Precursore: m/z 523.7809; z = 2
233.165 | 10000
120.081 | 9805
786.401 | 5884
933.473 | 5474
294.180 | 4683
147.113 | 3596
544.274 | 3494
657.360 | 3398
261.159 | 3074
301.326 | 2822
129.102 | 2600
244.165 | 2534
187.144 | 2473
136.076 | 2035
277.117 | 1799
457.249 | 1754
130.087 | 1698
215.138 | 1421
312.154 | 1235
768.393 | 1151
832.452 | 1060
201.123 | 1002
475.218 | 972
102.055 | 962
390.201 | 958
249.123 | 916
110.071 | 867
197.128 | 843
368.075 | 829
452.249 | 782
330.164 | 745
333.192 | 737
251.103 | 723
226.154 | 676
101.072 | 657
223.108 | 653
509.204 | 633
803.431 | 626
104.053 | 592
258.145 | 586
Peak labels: 102.055 -> Imm-E | 129.102 -> y1-18 | 130.087 -> y1-17 | 147.113 -> y1 | 261.159 -> y2 | 390.201 -> y3 | 544.274 -> b5 | 657.360 -> b6 | 768.393 -> b7-18 | 786.401 -> b7 | 933.473 -> y8
Best candidate: IVCDLIENK
Est. probability: 75%
Alternative assignments: nothing close
Neutral mass: 1045.547 Da

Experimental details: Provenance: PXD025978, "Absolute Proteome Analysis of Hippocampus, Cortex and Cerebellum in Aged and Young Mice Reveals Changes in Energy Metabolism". Taxonomy: Mus musculus. Sample details: strain: C57BL/10J; extract: SDS lysate, MED FASP LysC and trypsin digest. The enzyme used for digestion was trypsin. Spectra were recorded on Q Exactive HF using HCD fragmentation.